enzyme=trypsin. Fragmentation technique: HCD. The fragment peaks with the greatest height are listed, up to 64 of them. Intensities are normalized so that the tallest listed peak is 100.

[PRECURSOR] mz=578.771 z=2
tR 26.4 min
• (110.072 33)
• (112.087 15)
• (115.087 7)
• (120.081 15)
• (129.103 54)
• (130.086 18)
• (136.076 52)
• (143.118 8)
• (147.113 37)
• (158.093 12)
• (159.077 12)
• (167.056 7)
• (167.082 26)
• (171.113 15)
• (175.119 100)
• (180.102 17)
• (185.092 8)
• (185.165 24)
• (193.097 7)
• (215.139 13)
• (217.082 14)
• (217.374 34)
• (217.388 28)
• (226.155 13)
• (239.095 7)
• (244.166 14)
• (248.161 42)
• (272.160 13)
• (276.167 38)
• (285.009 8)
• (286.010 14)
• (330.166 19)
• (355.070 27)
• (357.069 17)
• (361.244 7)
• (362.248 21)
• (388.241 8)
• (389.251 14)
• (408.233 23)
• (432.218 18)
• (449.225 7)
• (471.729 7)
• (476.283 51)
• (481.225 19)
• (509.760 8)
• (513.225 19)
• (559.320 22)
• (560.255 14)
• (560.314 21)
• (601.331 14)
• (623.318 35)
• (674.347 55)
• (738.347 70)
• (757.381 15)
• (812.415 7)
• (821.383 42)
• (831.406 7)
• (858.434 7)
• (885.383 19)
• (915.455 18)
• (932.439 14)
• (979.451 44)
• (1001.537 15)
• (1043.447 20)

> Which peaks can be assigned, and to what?
112.09 -> imm(R-NH3); 143.12 -> a2+; 158.09 -> y1-NH3+; 171.11 -> b2+; 175.12 -> y1+; 244.17 -> a3+; 272.16 -> b3+; 276.17 -> y2+; 389.25 -> y3+; 476.28 -> y4+; 513.23 -> y9-H2O++; 559.32 -> y5-CH4SO+; 623.32 -> y5+; 674.35 -> y6-CH4SO+; 738.35 -> y6+; 821.38 -> y7-CH4SO+; 885.38 -> y7+; 979.45 -> y9-CH4SO+; 1043.45 -> y9+

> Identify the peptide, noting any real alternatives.
LGTM[+15.9949]DM[+15.9949]SITR, probability 0.99

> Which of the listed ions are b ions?
b2 and b3.

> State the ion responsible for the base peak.
m/z 175.119: y1+, the last residue (R), charge 1+.

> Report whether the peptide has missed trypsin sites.
No missed cleavages.

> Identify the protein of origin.
Anaphase-promoting complex subunit 1 (ANAPC1, Q9H1A4, Homo sapiens), residues 1217 to 1226 (other genes whose proteins hold it: 1).